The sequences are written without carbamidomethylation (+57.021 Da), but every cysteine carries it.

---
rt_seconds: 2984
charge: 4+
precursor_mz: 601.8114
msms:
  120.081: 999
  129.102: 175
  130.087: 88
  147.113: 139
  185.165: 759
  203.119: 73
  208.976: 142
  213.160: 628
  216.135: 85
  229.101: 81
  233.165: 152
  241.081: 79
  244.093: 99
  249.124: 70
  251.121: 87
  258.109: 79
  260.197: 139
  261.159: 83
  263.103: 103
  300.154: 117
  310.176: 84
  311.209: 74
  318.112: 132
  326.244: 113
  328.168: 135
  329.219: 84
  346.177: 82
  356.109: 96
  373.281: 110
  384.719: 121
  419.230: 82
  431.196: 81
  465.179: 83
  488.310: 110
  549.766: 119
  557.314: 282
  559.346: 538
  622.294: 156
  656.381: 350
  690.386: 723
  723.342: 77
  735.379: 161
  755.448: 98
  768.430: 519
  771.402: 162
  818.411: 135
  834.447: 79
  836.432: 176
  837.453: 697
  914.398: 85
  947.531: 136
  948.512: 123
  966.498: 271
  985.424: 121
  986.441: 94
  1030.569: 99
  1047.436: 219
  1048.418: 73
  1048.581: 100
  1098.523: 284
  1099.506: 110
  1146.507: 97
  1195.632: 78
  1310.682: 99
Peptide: IVIAGNHELTFDQEFMADLIK (confident)
Modifications: none
Molecular formula: C109H170N26O33S
Theoretical neutral mass: 2403.2144 Da
Precursor mass error: +0.9 ppm
Cleavages seen: 14 of 20
Protein match: Metallophosphoesterase domain-containing protein 1 (MPPED1, O15442)
Protein positions: 144-164
Interpreted peaks: 120.081 = imm(F), 129.102 = y1-H2O, 130.087 = y1-NH3, 147.113 = y1, 185.165 = a2, 213.160 = b2, 244.093 = internal DQ, 249.124 = internal TF, 258.109 = internal QE, 260.197 = y2, 263.103 = internal FD, 300.154 = internal ADL, 318.112 = internal MAD, 326.244 = b3, 373.281 = y3, 419.230 = y7++, 431.196 = internal MADL, 465.179 = internal FMAD, 488.310 = y4, 559.346 = y5, 690.386 = y6, 834.447 = b8, 837.453 = y7, 947.531 = b9, 966.498 = y8, 1030.569 = b10-H2O, 1048.581 = b10, 1310.682 = b12

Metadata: Sample: Homo sapiens. Proteins were subjected to digestion with trypsin. Fragmentation mode: HCD.